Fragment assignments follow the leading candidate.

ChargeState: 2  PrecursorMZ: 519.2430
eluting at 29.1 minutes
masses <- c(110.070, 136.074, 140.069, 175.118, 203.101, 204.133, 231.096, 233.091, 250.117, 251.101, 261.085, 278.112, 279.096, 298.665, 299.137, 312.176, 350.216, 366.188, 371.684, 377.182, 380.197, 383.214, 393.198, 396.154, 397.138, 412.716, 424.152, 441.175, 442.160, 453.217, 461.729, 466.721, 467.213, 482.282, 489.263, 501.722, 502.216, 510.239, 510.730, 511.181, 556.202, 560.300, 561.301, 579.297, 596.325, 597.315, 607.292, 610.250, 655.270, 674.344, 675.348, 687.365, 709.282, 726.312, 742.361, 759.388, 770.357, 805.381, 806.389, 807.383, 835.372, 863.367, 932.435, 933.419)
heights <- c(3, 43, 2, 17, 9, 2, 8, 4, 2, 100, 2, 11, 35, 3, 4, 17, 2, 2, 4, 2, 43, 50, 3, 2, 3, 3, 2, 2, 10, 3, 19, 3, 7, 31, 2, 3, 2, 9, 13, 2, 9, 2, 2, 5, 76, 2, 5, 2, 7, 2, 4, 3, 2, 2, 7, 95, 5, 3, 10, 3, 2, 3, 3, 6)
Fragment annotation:
  175.118 y1
  312.176 y2
  383.214 y3
  482.282 y4
  596.325 y5
  298.665 y5^2
  759.388 y6
  380.197 y6^2
  461.729 y7^2
  279.096 b2
  442.160 b3
  556.202 b4
  655.270 b5
  726.312 b6
  863.367 b7
  366.188 y3-NH3
  579.297 y5-NH3
  742.361 y6-NH3
  371.684 y6-NH3^2
  453.217 y7-NH3^2
  261.085 b2-H2O
  424.152 b3-H2O
  709.282 b6-NH3
  251.101 a2
  835.372 a7
  510.239 prec-H2O^2
  510.730 prec-NH3^2
  250.117 internal YN-CO
  278.112 internal YN
  377.182 internal YNV
  441.175 internal YYN
  110.070 imm. H
  136.074 imm. Y
Ranking:
* DYYNVAHR (prob. 0.99)
Formula: C46H64N14O14
Precursor mass error: -1.2 ppm
Bonds covered: 7 of 7
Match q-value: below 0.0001
Termini: one end was not made by the enzyme
Order not shown by the fragments: none

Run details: Species listed for the study: Yarrowia lipolytica and Rhodotorula toruloides. Sample details: strain: IFO0880; material: cells; method: label-free data-dependent acquisition, Orbitrap Fusion Lumos. Digestion was done with trypsin. Acquired with HCD fragmentation.